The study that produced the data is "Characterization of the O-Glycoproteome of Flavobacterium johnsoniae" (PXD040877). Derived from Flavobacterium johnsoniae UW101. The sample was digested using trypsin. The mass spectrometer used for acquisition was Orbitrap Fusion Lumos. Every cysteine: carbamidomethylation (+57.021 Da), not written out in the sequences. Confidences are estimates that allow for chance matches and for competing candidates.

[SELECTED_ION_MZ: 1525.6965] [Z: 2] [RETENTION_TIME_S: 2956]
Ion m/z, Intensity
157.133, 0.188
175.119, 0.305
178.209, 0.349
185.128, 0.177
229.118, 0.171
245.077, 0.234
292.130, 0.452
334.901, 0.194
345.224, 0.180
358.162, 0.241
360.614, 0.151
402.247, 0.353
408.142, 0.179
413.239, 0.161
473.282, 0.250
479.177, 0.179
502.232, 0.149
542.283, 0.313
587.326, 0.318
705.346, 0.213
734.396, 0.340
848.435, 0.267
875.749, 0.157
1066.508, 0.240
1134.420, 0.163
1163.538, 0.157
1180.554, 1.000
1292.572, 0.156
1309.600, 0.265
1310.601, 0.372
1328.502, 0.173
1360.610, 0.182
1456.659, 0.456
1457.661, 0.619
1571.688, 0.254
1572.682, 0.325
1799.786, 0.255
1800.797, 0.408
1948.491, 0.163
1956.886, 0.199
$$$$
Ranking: {"AIIDEYQFDGVDIDFEGGSMNFNAGGLR": "99%"}
Mods: none; Calculated monoisotopic mass: 3049.3764 Da; Error: +0.7 ppm; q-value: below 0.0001; Protein's organism: Flavobacterium johnsoniae; Measured neutral mass: 3049.378 Da; Residues the ladder does not order: A1-I2, I3-D4, Q7-V11, D12-I13, S19-M20, G26-L27
Fragment annotation:
1180.554  y(12)
1457.661  y(14) isotope
1456.659  y(14)
292.130  internal-YQ
1800.797  y(17) isotope
1310.601  y(13) isotope
402.247  y(4)
734.396  y(7)
1572.682  y(15) isotope
587.326  y(6)
542.283  b(5)
175.119  y(1)
848.435  y(8)
1309.600  y(13)
1799.786  y(17)
1571.688  y(15)
473.282  y(5)
358.162  internal-IDE
1066.508  y(10)
245.077  internal-DE
705.346  b(6)
157.133  a(2)
345.224  y(3)
408.142  internal-DEY
185.128  b(2)
229.118  internal-ID
413.239  b(4)
1163.538  y(12)-NH3
1292.572  y(13)-NH3